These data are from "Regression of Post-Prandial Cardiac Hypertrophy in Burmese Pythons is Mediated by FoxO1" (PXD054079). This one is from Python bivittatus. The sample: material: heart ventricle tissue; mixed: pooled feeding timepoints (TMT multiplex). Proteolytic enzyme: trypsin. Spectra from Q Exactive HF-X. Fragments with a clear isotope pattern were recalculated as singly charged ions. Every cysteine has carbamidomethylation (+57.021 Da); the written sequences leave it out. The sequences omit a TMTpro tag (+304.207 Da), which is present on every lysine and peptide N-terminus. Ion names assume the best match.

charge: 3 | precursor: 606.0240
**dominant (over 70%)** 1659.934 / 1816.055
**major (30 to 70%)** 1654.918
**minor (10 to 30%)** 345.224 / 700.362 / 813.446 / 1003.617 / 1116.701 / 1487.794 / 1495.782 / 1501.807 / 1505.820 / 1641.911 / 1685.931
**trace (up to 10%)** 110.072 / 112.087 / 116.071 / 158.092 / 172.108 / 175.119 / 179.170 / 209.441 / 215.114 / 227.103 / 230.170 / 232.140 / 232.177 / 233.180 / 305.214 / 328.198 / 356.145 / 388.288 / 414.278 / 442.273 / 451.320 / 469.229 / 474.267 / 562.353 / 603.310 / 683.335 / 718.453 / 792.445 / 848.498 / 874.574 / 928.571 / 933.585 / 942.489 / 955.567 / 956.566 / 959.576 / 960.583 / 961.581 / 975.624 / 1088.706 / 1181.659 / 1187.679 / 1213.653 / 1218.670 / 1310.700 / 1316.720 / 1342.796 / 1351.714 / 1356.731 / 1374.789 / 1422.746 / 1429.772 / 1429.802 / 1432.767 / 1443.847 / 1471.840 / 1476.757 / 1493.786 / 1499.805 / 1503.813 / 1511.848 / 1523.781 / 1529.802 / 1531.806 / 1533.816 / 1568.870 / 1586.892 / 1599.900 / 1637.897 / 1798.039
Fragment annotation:
- imm(H), 110.07
- imm(R-NH3), 112.09
- y1-NH3, 158.09
- y1, 175.12
- y2-NH3, 215.11
- y2, 232.14
- cleaved tag, 305.21
- y3-NH3, 328.20
- y3, 345.22
- int PEE, 356.15
- a1, 414.28
- b1, 442.27
- int ELPE, 469.23
- y4, 474.27
- y5, 603.31
- y6-NH3, 683.34
- y6, 700.36
- y7, 813.45
- b2, 874.57
- y8, 942.49
- a3, 975.62
- b3, 1003.62
- a4, 1088.71
- b4, 1116.70
- b6, 1342.80
- y9, 1374.79
- a7, 1443.85
- b7, 1471.84
- prec, 1816.06
Interpretation: HKELPEELGR
Probability: 0.99
Elemental formula: C68[13C]14H136N18[15N]4O23
Mass error: +0.1 ppm
Bonds covered: 9 of 9
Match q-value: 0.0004
From protein: Spectrin beta chain, erythrocytic-like (LOC103067093, A0A9F2WA83)
Taxon: Python bivittatus
Order taken from the database: none